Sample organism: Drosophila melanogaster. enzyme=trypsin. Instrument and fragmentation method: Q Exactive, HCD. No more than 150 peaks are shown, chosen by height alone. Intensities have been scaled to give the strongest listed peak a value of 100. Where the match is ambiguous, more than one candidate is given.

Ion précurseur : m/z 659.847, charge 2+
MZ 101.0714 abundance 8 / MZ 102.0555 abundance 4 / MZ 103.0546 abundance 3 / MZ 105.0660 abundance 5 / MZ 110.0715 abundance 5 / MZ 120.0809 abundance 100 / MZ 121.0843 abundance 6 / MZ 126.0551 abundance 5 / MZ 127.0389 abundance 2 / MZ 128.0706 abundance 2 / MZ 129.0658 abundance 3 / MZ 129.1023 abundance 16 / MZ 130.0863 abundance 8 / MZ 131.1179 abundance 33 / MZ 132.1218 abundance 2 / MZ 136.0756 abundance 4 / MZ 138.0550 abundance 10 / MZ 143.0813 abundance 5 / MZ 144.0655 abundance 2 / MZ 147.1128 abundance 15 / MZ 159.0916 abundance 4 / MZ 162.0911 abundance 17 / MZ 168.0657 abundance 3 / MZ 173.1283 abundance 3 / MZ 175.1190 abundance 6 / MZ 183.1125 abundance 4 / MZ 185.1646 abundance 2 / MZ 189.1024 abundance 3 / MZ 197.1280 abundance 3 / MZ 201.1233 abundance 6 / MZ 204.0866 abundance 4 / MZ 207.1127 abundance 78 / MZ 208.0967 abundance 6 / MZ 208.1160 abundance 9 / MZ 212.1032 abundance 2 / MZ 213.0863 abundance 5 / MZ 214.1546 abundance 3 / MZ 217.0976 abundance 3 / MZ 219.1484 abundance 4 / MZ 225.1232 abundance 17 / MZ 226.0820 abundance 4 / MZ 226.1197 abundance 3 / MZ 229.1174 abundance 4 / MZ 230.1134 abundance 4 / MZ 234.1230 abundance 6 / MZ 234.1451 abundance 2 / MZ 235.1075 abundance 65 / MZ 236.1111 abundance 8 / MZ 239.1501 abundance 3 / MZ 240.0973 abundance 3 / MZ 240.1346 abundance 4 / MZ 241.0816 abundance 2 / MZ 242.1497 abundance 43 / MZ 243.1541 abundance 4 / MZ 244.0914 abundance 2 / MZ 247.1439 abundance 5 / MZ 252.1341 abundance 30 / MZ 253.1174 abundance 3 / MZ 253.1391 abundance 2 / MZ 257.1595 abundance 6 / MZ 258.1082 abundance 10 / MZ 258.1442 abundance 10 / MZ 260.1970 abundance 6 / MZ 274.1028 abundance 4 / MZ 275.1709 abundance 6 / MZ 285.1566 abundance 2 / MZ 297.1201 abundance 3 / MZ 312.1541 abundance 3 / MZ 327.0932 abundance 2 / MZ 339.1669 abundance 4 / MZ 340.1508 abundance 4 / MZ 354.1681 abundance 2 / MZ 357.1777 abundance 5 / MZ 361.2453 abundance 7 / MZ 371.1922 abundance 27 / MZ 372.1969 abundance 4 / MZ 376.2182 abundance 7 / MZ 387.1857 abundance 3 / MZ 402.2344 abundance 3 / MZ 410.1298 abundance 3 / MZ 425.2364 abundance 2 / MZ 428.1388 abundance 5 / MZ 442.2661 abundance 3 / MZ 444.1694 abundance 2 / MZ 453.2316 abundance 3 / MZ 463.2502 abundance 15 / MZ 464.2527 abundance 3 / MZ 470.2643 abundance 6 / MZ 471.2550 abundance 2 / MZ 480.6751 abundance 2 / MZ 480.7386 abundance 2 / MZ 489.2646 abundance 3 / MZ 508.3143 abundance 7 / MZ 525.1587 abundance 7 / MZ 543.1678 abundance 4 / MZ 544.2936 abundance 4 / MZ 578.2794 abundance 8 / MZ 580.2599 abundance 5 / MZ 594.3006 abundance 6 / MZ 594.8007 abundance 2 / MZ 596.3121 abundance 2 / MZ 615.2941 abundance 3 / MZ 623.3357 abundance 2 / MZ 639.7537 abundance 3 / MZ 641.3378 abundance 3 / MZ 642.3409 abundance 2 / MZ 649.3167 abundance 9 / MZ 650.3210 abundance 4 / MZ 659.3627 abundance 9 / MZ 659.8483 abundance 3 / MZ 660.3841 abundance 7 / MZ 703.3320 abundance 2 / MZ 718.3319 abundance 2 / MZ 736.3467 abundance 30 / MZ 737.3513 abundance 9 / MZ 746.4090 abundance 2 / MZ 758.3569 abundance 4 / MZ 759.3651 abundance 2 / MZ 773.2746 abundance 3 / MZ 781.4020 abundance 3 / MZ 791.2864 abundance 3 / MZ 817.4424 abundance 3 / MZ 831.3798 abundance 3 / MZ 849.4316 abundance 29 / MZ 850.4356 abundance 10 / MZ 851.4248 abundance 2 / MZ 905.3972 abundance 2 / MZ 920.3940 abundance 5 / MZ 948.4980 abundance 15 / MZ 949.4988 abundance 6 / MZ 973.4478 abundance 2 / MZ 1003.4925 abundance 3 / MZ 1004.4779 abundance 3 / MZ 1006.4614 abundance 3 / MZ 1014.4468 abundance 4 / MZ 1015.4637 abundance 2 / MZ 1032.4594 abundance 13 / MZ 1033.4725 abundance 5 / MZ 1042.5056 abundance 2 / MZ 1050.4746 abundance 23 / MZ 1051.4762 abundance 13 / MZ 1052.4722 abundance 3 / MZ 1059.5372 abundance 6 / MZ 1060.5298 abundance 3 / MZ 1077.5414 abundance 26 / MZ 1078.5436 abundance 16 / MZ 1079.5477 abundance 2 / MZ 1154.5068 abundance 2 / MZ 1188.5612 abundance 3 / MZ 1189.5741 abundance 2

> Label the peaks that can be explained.
imm(Q) (101.07), imm(E) (102.06), y1-H2O (129.10), y1-NH3 (130.09), y1 (147.11), a2 (214.15), b2-NH3 (225.12), b2 (242.15), b2 M+1 (243.15), y2-H2O (257.16), y2-NH3 (258.14), int(SAD) (274.10), y2 (275.17), int(QEV-H2O) (339.17), b3-NH3 (354.17), int(QEV) (357.18), b3 (371.19), b3 M+1 (372.20), y3 (376.22), int(LSAD) (387.19), a4 (442.27), b4-NH3 (453.23), y4 (463.25), y4 M+1 (464.25), b4 (470.26), y5 (578.28), y11-H2O++ (594.30), y11-H2O++ M+1 (594.80), y6 (649.32), y6 M+1 (650.32), p++ (659.85), y7-H2O (718.33), y7 (736.35), y7 M+1 (737.35), y8 (849.43), y8 M+1 (850.44), y9 (948.50), y9 M+1 (949.50), y10-H2O (1059.54), y10 (1077.54), y10 M+1 (1078.54), y10 M+2 (1079.55)

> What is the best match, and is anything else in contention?
LQEVLSADSTQK, probability 99%

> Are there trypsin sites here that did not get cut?
No missed cleavages.

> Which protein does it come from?
Dolichyl-diphosphooligosaccharide--protein glycosyltransferase subunit 2 (OstDelta, Q7K110), residues 404 to 415.

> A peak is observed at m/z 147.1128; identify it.
The signal at m/z 147.1128 is annotated y1: the last residue (K), charge 1+.